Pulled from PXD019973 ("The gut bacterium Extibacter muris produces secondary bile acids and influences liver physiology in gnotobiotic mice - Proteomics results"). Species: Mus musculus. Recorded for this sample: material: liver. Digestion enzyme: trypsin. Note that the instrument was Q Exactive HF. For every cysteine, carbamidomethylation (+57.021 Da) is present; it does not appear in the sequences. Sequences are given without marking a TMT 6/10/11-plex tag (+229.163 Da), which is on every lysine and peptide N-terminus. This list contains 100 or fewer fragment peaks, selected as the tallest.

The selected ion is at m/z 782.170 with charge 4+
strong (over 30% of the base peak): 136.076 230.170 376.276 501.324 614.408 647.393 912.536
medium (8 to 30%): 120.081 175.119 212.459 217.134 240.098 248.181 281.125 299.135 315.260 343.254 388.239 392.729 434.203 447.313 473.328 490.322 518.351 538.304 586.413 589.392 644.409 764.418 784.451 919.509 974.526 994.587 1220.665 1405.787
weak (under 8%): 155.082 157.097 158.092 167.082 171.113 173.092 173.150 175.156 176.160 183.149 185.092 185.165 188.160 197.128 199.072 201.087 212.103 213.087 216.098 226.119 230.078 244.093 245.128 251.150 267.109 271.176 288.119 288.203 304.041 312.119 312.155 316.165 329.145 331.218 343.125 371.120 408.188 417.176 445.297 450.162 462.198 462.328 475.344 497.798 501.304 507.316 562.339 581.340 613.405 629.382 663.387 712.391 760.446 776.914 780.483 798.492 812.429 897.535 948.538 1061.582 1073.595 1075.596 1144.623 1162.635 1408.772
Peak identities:
136.076: immonium Y
157.097: PS-CO internal
167.082: PS-H2O internal
171.113: GL internal
173.092: AE-CO internal
185.092: PS internal
201.087: AE internal
212.103: NP internal
230.078: DN internal
230.170: whole tag
251.150: LH internal
267.109: HE internal
281.125: PSN-H2O internal
288.119: AES internal
299.135: PSN internal
329.145: AEQ internal
331.218: b1
376.276: y1
388.239: b2
392.729: y5++
447.313: y2
462.198: PSNY internal
473.328: a3
497.798: y7++
501.324: b3
518.351: y3
586.413: a4
614.408: b4
629.382: y4-H2O
647.393: y4
712.391: y11++
776.914: y12++
780.483: b6-H2O
784.451: y5
798.492: b6
812.429: y13++
897.535: y6
912.536: b7
994.587: y7
1075.596: b8
Top hit: TGLIPSNYVAEQAESIDNPLHEAAK
Probability: 99%
Other contenders: none
Modifications: only the fixed ones
Molecular formula: C132[13C]8H223N33[15N]2O45
Calculated mass: 3124.6446 Da
Matched intensity: 60%
Bond coverage: 17 of 24
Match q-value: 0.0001
Protein match: Osteoclast-stimulating factor 1 (Ostf1, Q62422)
Protein positions: 58-82
Species: Mus musculus
Precursor neutral mass: 3124.651 Da
Residues the ladder does not order: P5-S6, V9-Q12, S15-N18